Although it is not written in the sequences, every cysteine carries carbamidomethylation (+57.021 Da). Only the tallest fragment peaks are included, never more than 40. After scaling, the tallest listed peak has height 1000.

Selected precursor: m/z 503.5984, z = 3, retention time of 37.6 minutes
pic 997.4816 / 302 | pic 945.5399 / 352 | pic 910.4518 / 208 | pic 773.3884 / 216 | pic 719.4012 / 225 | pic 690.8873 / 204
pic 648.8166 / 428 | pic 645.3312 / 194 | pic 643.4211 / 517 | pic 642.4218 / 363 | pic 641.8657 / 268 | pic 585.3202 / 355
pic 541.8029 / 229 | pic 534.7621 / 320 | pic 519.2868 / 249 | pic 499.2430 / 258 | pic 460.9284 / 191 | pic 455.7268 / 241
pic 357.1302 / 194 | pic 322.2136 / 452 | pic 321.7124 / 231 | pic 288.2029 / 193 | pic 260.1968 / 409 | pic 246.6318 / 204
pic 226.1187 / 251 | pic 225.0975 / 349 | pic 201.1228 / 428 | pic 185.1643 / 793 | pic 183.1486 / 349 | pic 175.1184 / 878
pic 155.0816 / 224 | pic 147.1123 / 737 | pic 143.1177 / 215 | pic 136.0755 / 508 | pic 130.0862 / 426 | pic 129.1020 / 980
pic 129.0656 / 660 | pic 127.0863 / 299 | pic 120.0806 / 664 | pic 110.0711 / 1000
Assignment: VLDLASHQNQLDR [very high]
Modified residues: none
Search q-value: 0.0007
Observed mass: 1507.773 Da
Order not shown by the fragments: V1-L2, D3-L4, N9-D12
Assigned peaks: Imm-H at 110.0711 | y1 at 175.1184 | a2 at 185.1643 | y7^2 at 455.7268 | y8^2 at 499.2430 | y9^2 at 534.7621 | y5 at 645.3312 | y11^2 at 648.8166 | y6 at 773.3884 | y7 at 910.4518 | y8 at 997.4816

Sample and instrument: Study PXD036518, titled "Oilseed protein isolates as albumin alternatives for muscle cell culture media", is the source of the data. The study tests bulk oilseed protein isolates from rapeseed, cottonseed and soybean as cheap replacements for recombinant albumin in serum-free media for bovine muscle stem cells. The isolates were characterized by shotgun proteomics to relate their protein composition to their function in culture. Recorded for this sample: organism: Brassica napus; material: rapeseed protein isolate; extract: alkaline extraction, acid precipitation, soluble at pH 7.2, ultrafiltration 3 kDa. Proteins were digested with trypsin. Acquisition details: instrument Orbitrap Exploris 480, fragmentation HCD.